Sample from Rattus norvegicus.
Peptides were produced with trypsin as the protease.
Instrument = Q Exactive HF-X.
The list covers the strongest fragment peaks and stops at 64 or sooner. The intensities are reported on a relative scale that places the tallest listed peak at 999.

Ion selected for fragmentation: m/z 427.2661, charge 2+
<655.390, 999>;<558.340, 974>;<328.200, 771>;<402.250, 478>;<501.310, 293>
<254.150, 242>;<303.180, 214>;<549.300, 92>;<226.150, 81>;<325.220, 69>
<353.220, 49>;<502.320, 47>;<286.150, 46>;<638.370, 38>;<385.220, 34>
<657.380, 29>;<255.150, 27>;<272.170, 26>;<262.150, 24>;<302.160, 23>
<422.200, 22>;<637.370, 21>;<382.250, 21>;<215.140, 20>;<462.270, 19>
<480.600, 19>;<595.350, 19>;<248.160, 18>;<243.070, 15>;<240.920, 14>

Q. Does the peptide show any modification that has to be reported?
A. No, nothing to report.

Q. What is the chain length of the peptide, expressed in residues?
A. Peptide length = 9 residues.

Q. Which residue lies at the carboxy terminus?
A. Arginine, i.e. R.

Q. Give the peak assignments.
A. y7 655.39; y6 558.34; y7++ 328.20; y4 402.25; internal VPG 254.15; y3 303.18; b4 353.22; y3-NH3 286.15; y7-NH3 638.37; y4-NH3 385.22

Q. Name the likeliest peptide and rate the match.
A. VVPGVVGAR [confident, 99%]

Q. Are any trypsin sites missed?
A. Missed sites: 0.

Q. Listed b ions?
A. b4.